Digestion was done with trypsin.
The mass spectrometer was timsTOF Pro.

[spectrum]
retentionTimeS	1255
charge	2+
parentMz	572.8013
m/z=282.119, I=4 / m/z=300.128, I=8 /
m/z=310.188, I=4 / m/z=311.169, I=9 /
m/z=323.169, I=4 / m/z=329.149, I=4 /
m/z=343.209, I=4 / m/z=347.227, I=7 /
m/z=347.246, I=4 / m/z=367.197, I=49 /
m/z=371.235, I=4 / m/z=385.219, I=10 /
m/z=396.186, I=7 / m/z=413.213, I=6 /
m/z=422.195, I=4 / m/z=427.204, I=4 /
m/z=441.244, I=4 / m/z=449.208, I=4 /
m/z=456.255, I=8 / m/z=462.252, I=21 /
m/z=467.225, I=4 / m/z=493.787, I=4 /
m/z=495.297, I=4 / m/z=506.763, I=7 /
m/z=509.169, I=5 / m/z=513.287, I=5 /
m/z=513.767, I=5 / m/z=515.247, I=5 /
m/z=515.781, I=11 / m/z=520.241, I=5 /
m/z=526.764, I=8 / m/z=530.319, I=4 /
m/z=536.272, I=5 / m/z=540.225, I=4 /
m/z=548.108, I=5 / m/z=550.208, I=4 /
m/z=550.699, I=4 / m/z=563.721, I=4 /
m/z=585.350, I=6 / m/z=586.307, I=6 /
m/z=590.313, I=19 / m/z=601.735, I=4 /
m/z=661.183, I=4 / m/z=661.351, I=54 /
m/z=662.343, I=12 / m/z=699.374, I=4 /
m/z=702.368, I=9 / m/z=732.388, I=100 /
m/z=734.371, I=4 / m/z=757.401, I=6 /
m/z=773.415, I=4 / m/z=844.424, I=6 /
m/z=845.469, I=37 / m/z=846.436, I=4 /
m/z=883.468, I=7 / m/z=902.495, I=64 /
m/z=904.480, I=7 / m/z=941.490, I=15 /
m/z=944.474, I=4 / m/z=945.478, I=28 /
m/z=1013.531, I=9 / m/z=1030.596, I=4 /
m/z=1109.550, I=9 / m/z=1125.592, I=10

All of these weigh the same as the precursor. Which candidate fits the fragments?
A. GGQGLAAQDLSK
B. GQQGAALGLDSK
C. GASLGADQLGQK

Choose A, GGQGLAAQDLSK. b and y ions matched in the spectrum: 10 for A, 1 for B and 0 for C.

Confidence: 0.99
Ions assigned: 282.119 = b4-H2O; 300.128 = b4; 347.227 = y3; 385.219 = a5; 396.186 = b5-NH3; 413.213 = b5; 462.252 = y4; 467.225 = b6-NH3; 515.781 = y10^2; 590.313 = y5; 661.351 = y6; 732.388 = y7; 845.469 = y8; 902.495 = y9; 1013.531 = y10-NH3